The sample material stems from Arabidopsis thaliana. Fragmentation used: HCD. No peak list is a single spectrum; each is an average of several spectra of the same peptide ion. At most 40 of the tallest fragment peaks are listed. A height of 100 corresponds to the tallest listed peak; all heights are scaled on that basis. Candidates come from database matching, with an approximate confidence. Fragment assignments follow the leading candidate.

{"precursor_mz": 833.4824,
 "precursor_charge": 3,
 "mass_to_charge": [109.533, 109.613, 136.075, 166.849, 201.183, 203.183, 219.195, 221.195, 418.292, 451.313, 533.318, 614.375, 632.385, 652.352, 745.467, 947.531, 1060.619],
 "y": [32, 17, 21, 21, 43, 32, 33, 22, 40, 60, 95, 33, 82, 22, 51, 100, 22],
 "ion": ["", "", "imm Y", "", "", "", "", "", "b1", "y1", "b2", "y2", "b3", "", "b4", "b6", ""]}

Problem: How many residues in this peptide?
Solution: 17 residues long.

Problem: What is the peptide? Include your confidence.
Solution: [+304.2054]-LDVLSDLNEIQLGVAYK[+304.2054]
Posterior probability: 0.99

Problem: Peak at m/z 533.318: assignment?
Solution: m/z: 533.318 | Ion: b2 | Description: the first 2 residues (LD), charge 1+

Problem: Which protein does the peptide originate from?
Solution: Adenylosuccinate synthetase, chloroplastic (PURA, Q96529), residues 397 to 413.

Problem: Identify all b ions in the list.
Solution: b1, b2, b3, b4 and b6.

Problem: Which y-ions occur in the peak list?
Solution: y1 and y2.